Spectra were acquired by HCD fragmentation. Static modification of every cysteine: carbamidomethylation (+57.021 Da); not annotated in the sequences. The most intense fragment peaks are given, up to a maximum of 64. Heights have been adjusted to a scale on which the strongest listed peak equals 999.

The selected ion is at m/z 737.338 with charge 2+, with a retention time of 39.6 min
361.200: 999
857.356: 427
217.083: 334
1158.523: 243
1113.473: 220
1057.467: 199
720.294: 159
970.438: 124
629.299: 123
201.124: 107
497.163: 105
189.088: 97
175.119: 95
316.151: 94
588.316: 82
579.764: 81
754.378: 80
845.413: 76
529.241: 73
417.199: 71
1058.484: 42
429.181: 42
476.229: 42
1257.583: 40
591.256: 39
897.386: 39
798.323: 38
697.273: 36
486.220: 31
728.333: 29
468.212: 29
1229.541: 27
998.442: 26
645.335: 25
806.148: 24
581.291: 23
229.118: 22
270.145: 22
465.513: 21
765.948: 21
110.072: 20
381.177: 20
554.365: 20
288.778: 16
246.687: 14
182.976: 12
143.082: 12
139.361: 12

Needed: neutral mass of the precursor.
Taking the proton mass 1.00728 off the m/z and then multiplying by 2 gives 1472.661 Da.

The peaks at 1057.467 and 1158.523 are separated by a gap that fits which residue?
Here the gap is 101.056, a match for threonine (T) with its residue mass of 101.048.

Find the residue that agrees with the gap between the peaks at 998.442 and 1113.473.
They sit 115.031 apart, and that matches aspartate (D) (residue mass 115.027).

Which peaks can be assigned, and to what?
175.119: y1 +R | 361.200: y2 +W | 476.229: y3 +D | 591.256: y4 +D | 720.294: y5 +E | 857.356: y6 +H | 429.181: y6(2+) | 970.438: y7 +L | 1057.467: y8 +S | 529.241: y8(2+) | 1158.523: y9 +T | 579.764: y9(2+) | 1257.583: y10 +V | 629.299: y10(2+) | 217.083: b2 +SE | 316.151: b3 +V | 417.199: b4 +T | 754.378: b7 +SLH | 998.442: b9 +ED | 1113.473: b10 +D | 486.220: b5-H2O | 189.088: a2 | 728.333: parent-H2O(2+) | 201.124: internal-VT | 229.118: internal-EV | 497.163: internal-HEDD | 110.072: imm(H)

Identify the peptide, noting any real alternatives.
SEVTSLHEDDWR
Posterior probability: 99%
Close rivals: -

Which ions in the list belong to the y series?
y1, y2, y3, y4, y5, y6, y7, y8, y9 and y10.

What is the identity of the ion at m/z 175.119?
m/z 175.119 is y1: the last residue (R), charge 1+.

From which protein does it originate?
Lipolysis-stimulated lipoprotein receptor (LSR, Q86X29), residues 432 to 443.